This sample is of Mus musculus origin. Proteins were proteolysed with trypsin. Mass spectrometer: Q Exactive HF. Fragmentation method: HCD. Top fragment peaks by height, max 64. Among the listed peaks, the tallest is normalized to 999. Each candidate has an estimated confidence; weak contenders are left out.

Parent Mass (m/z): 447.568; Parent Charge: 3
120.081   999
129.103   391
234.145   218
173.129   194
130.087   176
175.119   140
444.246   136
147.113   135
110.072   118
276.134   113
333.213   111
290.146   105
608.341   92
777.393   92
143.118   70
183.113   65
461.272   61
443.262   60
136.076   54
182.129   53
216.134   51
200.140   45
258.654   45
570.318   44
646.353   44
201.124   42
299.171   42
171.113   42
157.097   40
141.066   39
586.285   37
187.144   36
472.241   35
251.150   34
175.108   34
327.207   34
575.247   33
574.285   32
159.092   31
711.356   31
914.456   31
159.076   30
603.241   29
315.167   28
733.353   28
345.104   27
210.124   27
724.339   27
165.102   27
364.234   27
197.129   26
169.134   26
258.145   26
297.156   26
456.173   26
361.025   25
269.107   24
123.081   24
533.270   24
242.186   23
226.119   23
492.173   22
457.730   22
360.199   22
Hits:
1. LKDDNFFQVSK	secure, 99%
Chemical formula: C61H93N15O19; Calculated monoisotopic mass: 1339.6772 Da; Share of listed intensity explained: 58%; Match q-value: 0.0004; Protein: Riboflavin kinase (Rfk, Q8CFV9); Location: 138-148; Taxon: Mus musculus
Explained peaks:
120.08	immonium F
129.10	y1-H2O
130.09	y1-NH3
147.11	y1
216.13	y2-H2O
234.15	y2
242.19	b2
276.13	int FQ
297.16	int QVS-H2O
315.17	int QVS
333.21	y3
345.10	int DDN
443.26	y4-H2O
444.25	y4-NH3
461.27	y4
472.24	b4
492.17	int DDNF
586.29	b5
608.34	y5
733.35	b6